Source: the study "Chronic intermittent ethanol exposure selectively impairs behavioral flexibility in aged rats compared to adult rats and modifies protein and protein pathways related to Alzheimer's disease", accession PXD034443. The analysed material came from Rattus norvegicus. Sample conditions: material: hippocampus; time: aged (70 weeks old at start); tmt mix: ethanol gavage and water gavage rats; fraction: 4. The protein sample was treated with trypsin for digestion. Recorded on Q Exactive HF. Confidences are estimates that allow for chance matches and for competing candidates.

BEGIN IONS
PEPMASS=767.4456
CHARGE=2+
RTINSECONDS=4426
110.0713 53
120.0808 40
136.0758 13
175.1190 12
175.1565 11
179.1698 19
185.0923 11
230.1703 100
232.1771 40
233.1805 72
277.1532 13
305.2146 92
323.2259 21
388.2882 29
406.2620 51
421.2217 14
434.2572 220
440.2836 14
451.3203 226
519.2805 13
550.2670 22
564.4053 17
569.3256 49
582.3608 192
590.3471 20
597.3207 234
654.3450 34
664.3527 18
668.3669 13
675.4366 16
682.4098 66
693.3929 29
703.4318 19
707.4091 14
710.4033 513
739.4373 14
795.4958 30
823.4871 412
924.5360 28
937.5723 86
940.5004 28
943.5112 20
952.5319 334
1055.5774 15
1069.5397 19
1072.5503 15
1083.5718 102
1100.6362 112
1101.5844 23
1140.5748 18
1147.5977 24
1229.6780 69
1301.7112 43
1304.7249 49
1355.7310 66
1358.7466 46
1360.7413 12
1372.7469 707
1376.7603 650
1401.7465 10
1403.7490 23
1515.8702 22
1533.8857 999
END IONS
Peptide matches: {"[TMTpro]-EYLLEMK[TMTpro]": "near certain, 99%"}
Mods: a TMTpro tag on the N-terminus and a TMTpro tag on K7
Molecular formula: C58[13C]14H118N10[15N]4O19S
Monoisotopic mass: 1532.8769 Da
Cleavages seen: 6 of 6
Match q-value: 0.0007
Measured neutral mass: 1532.877 Da
Residues whose order the peaks leave open: none
Explained peaks: 451.3203 (y1 +K[TMTpro]), 582.3608 (y2 +M), 937.5723 (y5 +LLE), 1100.6362 (y6 +Y), 434.2572 (b1 +[TMTpro]-E), 597.3207 (b2 +Y), 710.4033 (b3 +L), 823.4871 (b4 +L), 952.5319 (b5 +E), 1083.5718 (b6 +M), 693.3929 (y3-H2O), 406.2620 (a1), 569.3256 (a2), 682.4098 (a3), 795.4958 (a4), 924.5360 (a5), 1055.5774 (a6), 1533.8857 (p), 277.1532 (int(YL)), 519.2805 (int(YLLE)), 136.0758 (imm Y), 305.2146 (intact tag)